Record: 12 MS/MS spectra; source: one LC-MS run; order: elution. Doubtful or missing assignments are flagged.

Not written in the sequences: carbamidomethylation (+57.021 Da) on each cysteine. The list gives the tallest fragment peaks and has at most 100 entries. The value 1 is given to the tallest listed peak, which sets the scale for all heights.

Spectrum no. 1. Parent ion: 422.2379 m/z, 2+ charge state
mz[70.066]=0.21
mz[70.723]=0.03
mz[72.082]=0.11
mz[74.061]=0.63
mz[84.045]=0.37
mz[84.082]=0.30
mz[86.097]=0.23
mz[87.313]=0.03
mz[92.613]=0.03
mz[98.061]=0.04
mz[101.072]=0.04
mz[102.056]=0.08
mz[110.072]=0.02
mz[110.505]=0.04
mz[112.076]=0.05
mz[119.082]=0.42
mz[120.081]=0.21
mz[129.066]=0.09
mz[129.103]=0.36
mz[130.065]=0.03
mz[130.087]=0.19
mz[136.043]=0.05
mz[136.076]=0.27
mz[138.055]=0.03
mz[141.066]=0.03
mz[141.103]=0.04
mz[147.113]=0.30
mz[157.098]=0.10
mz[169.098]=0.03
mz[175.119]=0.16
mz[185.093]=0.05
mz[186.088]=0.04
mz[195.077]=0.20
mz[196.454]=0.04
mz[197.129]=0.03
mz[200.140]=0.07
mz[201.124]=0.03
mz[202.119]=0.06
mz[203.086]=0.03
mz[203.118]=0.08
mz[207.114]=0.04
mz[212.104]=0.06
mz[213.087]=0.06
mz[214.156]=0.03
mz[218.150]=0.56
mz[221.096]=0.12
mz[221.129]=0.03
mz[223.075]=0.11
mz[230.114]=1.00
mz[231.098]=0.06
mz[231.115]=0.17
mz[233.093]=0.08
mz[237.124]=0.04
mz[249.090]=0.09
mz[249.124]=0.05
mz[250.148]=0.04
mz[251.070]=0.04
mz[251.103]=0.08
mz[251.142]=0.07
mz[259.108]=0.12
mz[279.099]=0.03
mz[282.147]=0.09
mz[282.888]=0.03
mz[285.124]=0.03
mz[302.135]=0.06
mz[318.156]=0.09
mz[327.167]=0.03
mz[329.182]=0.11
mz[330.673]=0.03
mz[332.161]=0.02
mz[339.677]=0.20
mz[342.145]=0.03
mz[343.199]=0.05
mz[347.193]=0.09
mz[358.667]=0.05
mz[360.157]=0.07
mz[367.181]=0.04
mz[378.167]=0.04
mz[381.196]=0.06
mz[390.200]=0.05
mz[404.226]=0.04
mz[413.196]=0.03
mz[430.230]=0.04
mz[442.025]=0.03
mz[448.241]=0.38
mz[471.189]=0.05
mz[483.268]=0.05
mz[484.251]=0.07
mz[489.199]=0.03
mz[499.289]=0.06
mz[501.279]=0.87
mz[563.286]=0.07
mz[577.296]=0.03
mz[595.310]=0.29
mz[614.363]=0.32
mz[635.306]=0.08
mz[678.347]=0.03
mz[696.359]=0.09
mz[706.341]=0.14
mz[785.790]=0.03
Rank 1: no confident match

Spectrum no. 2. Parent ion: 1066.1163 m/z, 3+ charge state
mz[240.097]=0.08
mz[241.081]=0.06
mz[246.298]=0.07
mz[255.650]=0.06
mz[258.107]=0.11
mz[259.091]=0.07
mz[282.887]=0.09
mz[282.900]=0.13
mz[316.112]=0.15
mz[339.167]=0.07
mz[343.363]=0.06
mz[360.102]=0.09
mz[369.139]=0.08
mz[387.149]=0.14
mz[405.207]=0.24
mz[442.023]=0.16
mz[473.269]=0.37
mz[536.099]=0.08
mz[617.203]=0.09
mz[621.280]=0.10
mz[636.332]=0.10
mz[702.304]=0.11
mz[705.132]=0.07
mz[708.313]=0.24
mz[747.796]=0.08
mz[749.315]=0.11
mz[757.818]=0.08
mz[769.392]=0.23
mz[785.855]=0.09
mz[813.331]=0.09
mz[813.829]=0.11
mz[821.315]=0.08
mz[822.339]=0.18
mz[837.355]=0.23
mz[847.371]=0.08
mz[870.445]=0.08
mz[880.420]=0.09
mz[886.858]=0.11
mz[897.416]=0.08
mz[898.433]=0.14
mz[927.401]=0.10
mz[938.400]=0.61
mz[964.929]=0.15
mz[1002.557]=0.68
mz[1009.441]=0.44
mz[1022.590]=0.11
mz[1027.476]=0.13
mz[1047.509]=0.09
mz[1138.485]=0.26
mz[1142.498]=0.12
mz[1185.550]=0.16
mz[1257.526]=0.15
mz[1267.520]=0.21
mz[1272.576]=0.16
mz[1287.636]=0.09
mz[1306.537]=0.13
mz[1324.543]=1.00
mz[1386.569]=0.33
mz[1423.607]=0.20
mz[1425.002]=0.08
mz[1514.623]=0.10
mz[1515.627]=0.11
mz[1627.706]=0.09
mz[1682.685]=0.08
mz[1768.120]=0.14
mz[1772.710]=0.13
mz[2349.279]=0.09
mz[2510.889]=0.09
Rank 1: unknown
Some peaks fit a peptide that may have been co-isolated: EVQRQQEEDDEQEEVGEEATESTDTER, 3+, precursor 1065.78. Ions: 405.21 = y3; 621.28 = y5; 708.31 = y6; 769.39 = b6; 837.36 = y7; 898.43 = b7; 938.40 = y8; 1009.44 = y9; 1027.48 = b8; 1138.49 = y10; 1257.53 = b10; 1267.52 = y11; 1324.54 = y12; 1386.57 = b11; 1772.71 = b14

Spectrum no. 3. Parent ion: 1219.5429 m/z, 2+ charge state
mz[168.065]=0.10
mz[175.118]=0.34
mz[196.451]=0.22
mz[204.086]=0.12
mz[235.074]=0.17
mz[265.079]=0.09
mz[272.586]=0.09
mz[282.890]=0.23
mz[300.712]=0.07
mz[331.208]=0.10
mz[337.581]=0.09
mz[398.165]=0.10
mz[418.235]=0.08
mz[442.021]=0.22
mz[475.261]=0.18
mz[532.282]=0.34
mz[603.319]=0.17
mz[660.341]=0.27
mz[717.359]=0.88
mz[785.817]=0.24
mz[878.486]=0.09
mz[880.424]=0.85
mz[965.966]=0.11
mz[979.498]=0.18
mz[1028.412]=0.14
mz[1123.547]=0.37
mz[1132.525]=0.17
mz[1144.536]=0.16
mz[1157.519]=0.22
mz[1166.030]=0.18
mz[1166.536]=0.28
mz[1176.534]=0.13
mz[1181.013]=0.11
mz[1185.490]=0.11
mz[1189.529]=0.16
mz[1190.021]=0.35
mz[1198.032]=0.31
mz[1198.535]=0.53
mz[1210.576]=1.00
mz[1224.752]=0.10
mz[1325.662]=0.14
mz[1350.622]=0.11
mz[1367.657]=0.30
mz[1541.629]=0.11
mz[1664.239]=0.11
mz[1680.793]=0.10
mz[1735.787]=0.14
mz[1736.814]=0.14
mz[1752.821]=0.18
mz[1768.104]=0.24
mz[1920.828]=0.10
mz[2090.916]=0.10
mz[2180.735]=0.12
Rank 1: none found

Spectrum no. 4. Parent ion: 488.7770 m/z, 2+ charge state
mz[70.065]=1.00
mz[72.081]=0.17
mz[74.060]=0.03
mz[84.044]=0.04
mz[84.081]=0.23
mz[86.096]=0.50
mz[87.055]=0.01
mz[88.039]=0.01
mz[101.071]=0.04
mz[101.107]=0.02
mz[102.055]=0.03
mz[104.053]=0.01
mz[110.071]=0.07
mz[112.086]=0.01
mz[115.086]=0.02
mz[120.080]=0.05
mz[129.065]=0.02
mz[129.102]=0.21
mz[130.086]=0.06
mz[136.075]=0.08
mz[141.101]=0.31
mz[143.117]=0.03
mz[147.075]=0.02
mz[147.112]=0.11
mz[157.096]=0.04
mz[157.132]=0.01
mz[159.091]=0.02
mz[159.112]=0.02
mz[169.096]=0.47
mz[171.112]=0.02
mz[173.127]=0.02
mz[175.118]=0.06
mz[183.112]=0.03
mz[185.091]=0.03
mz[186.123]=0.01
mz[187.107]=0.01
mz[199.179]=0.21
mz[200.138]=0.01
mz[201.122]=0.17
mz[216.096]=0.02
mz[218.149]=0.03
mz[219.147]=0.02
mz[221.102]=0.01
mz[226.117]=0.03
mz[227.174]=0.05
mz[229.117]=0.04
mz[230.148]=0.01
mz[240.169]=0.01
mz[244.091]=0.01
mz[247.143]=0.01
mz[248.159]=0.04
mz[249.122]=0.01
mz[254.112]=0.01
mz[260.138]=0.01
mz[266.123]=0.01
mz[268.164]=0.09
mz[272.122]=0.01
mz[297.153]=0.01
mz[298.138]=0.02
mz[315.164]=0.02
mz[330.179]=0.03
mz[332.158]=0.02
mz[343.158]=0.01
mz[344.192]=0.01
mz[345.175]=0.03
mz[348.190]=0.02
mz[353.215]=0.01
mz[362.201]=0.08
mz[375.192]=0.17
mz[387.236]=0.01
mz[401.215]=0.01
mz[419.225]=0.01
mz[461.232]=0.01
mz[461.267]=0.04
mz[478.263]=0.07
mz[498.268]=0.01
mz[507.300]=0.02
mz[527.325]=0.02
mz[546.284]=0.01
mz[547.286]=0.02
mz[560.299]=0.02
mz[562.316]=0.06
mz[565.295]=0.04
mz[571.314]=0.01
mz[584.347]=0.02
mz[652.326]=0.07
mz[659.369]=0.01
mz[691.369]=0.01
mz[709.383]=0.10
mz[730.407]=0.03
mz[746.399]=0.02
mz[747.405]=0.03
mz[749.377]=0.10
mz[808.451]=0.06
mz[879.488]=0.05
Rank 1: unidentified

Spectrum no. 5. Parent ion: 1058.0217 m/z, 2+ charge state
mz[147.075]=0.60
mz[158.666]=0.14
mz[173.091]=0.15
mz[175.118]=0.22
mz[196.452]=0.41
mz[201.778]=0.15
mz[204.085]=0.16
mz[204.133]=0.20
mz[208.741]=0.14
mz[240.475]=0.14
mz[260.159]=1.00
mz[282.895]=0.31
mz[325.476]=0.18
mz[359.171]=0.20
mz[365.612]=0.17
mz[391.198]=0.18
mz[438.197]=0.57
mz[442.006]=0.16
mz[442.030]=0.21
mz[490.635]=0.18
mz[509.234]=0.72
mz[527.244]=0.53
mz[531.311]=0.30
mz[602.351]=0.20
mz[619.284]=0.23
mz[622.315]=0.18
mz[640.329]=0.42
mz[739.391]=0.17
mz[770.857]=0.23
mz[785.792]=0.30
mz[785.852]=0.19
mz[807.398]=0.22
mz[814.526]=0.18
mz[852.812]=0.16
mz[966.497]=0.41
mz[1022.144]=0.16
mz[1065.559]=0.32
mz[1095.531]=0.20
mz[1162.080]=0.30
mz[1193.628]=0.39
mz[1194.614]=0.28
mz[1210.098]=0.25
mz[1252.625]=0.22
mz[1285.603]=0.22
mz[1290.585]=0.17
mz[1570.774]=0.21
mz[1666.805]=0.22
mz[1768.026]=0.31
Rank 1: unknown

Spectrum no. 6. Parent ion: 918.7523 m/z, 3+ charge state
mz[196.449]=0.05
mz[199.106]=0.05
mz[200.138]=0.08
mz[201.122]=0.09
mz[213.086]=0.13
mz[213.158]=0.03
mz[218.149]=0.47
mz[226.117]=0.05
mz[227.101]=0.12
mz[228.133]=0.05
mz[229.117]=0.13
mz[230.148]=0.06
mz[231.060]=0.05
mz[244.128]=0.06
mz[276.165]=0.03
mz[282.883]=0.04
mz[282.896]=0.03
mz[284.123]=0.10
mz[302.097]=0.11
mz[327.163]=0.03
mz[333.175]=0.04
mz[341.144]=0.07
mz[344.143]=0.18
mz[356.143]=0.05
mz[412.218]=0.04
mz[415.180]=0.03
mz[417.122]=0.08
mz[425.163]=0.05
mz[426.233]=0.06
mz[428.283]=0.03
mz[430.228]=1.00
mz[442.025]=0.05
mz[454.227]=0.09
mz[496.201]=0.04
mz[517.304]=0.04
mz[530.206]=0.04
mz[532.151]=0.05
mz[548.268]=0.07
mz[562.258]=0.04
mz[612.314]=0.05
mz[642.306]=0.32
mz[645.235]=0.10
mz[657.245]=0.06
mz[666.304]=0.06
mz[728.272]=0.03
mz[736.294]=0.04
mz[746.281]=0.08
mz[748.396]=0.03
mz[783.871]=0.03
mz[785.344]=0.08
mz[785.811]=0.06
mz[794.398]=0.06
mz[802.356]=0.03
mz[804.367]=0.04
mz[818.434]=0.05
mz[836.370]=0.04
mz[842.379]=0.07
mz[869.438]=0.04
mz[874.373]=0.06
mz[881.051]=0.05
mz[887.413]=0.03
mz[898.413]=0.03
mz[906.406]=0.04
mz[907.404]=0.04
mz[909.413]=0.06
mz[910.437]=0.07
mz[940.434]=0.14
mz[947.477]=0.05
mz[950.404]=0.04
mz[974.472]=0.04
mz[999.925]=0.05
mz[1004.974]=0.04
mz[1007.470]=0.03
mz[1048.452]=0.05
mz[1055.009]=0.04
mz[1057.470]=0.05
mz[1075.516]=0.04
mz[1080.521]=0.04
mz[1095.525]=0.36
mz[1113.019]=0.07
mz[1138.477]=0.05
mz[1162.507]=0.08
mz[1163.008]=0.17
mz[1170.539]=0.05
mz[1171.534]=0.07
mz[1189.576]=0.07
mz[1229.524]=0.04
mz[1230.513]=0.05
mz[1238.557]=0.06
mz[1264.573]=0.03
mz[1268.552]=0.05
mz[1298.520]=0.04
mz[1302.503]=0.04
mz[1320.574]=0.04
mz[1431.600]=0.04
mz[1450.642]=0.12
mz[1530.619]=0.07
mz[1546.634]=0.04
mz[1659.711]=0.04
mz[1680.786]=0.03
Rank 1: no peptide assigned

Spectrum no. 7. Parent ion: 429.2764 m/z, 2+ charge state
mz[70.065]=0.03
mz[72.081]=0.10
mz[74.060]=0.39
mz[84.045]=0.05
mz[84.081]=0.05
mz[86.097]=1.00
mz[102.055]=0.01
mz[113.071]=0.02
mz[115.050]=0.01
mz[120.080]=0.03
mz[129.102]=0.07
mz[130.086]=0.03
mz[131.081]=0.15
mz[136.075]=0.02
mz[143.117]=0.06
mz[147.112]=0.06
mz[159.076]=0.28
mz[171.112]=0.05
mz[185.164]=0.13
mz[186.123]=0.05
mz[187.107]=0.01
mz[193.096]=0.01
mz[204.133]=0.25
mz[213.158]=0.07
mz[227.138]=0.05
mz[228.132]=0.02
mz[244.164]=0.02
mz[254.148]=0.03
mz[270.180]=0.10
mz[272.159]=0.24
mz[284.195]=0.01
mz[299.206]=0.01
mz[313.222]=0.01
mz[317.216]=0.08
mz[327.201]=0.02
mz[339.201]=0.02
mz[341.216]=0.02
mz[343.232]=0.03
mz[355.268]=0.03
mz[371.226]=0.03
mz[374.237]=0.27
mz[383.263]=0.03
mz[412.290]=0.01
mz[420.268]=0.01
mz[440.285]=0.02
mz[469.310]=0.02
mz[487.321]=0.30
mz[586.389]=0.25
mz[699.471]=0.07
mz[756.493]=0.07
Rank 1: ATVVLNIK
Est. probability: 75%
Other possibilities: other - 25%
Ion assignments: 147.11 = y1; 374.24 = y3; 487.32 = y4; 244.16 = y4++; 586.39 = y5; 343.23 = y6++; 272.16 = b3; 371.23 = b4; 129.10 = y1-H2O; 130.09 = y1-NH3; 469.31 = y4-H2O; 254.15 = b3-H2O; 420.27 = precursor-H2O++; 185.16 = internal VL-CO; 213.16 = internal VL; 228.13 = internal LN; 327.20 = internal VLN; 341.22 = internal LNI; 440.29 = internal VLNI; 72.08 = imm. V; 74.06 = imm. T; 84.08 = imm. K-NH3; 86.10 = imm. L/I

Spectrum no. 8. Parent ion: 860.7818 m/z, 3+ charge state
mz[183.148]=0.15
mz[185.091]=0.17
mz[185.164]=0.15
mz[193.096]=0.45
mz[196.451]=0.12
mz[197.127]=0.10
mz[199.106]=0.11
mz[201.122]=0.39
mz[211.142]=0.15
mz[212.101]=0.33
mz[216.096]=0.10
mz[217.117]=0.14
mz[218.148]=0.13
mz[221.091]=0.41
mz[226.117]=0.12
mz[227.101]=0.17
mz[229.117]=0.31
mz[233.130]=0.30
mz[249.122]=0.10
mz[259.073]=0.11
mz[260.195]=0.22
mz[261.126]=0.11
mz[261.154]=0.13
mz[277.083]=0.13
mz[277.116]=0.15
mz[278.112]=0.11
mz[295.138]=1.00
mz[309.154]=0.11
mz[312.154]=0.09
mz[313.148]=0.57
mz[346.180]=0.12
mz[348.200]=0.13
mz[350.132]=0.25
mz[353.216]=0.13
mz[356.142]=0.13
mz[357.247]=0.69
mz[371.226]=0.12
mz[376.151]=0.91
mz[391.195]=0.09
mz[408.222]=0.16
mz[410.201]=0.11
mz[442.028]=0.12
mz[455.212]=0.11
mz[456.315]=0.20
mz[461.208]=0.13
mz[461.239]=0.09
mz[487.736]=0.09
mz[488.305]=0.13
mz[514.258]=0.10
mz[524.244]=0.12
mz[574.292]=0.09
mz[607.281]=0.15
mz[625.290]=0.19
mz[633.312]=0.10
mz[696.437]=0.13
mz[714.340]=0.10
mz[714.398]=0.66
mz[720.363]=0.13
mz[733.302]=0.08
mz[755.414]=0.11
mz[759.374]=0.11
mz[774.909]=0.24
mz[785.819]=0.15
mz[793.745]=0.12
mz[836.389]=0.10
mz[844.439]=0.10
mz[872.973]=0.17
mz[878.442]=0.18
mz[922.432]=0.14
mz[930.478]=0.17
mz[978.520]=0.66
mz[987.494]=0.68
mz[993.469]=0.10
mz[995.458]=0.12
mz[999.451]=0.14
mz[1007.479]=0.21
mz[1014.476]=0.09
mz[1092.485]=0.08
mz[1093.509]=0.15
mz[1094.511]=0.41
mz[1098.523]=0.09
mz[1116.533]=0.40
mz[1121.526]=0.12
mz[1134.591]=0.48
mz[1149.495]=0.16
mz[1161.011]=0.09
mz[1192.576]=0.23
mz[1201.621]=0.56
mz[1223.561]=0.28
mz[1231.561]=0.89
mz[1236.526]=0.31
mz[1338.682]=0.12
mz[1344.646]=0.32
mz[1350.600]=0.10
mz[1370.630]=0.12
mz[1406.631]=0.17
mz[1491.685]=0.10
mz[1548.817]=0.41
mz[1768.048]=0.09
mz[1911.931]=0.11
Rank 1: not identified

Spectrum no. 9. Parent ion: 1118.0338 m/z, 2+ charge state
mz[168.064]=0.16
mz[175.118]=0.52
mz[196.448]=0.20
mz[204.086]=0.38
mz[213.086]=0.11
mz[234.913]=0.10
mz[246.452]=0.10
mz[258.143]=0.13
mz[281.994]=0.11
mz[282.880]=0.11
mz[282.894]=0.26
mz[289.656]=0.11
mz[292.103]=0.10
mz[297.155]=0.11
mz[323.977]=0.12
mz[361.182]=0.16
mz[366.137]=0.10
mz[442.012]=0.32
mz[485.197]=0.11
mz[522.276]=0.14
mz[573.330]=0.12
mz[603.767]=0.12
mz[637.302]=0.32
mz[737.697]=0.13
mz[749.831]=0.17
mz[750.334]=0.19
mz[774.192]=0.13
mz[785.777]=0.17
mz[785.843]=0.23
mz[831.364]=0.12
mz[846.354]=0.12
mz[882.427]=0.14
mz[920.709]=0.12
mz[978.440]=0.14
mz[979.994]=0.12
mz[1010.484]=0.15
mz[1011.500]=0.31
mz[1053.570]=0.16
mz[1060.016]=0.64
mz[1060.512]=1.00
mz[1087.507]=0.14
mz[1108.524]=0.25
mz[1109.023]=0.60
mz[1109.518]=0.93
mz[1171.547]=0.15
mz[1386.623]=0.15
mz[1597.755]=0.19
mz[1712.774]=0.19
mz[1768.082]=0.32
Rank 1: unknown

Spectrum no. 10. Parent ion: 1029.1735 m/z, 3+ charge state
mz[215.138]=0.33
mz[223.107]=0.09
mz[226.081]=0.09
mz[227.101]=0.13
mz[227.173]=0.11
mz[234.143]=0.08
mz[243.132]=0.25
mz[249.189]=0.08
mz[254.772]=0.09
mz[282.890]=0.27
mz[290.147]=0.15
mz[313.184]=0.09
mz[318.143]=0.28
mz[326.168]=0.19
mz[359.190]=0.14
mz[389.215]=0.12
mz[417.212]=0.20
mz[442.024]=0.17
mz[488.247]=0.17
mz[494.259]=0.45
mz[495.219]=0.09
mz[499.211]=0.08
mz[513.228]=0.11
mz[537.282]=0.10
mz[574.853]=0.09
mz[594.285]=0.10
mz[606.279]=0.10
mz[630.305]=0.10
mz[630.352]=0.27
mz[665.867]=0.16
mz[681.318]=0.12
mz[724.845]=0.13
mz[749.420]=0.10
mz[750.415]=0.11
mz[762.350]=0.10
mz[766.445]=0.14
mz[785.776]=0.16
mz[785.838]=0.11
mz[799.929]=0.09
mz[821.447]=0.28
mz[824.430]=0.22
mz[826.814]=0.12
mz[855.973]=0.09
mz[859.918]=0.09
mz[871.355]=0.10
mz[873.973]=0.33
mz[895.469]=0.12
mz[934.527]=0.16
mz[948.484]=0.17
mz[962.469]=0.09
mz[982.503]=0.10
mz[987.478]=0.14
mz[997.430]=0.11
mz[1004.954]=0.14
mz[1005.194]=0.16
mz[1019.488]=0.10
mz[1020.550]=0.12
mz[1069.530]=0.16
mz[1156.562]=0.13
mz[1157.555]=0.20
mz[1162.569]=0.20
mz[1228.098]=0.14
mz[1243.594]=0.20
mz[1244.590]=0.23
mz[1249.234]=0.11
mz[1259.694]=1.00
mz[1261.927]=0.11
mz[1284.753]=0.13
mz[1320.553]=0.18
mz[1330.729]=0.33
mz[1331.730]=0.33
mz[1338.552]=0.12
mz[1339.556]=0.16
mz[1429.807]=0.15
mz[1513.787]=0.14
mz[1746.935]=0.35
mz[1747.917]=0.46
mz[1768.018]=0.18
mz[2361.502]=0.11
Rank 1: unknown

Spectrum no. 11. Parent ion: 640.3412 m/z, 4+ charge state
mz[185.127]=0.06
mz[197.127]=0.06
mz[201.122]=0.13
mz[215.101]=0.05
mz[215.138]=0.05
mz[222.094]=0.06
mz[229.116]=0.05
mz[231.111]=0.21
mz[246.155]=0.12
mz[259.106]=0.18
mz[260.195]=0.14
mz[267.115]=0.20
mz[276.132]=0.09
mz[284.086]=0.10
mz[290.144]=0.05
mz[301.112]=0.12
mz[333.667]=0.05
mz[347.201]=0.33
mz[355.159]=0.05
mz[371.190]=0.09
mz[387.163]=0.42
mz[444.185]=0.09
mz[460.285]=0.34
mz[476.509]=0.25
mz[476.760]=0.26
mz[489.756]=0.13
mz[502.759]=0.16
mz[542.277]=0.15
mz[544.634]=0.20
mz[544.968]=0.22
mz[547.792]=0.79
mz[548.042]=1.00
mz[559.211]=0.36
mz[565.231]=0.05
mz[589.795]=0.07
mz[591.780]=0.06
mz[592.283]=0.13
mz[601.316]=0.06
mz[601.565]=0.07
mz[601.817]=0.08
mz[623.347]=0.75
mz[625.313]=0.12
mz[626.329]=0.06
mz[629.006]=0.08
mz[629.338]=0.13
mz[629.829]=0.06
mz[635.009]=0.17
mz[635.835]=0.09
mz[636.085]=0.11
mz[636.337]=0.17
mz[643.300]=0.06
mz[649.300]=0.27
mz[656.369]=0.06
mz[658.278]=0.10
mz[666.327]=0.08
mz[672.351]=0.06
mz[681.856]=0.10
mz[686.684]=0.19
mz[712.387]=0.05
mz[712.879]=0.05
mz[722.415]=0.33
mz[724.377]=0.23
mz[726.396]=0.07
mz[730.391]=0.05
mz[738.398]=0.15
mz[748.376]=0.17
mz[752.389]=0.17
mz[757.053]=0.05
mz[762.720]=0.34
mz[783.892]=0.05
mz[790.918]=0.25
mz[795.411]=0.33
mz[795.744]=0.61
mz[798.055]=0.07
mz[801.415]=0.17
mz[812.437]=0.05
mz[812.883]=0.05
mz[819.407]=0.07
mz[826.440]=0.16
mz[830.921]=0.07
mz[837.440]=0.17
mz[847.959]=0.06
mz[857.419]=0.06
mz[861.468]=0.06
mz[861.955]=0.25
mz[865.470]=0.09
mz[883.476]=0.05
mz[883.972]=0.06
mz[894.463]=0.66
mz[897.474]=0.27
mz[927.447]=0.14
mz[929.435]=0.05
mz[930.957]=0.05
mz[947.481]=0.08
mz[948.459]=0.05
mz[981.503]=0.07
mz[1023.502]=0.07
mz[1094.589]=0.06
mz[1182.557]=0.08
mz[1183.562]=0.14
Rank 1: unassigned

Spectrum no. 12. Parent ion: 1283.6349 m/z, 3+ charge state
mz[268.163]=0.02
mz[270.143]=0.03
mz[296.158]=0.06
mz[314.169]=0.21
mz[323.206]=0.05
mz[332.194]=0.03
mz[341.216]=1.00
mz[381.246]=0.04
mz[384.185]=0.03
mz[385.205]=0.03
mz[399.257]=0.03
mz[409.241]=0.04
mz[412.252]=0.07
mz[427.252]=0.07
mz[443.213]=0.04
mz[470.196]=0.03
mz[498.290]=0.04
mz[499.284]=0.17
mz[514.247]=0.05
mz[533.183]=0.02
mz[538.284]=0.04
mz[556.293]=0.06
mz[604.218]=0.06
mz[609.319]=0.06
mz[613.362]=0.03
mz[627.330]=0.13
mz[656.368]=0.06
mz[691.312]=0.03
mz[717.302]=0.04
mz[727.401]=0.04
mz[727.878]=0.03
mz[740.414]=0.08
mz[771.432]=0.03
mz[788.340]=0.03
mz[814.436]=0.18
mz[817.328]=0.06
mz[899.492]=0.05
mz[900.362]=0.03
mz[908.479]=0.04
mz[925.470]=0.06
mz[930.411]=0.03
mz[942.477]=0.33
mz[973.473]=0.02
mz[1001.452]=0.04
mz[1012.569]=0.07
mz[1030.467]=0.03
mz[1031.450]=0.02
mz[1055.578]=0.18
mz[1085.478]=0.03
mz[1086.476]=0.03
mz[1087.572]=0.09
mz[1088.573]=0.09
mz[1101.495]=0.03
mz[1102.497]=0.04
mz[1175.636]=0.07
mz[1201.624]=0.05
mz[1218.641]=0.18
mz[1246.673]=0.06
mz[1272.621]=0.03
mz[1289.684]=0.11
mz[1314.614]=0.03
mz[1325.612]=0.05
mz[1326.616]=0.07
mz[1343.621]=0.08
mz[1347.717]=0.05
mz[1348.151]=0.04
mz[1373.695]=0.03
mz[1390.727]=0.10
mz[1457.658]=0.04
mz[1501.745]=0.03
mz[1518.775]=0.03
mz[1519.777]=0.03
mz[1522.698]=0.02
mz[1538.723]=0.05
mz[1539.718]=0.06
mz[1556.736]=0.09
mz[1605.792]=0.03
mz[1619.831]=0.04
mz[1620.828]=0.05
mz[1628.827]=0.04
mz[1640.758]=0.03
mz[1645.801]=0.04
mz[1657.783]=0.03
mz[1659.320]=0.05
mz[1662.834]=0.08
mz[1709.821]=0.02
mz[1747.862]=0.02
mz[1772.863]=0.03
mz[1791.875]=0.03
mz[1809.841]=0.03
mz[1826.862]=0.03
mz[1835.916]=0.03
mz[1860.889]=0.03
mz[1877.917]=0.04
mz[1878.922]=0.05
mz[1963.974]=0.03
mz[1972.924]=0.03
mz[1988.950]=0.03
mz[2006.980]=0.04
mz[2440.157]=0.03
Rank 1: unassigned

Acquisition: The sample comes from Sparus aurata. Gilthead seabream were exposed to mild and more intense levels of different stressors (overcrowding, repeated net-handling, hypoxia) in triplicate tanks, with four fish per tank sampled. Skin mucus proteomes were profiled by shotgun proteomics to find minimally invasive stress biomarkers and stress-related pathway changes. Experimental condition: material: skin mucus; treatment: hypoxia. The peptides come from proteins digested with trypsin. Analysis was carried out on Q Exactive.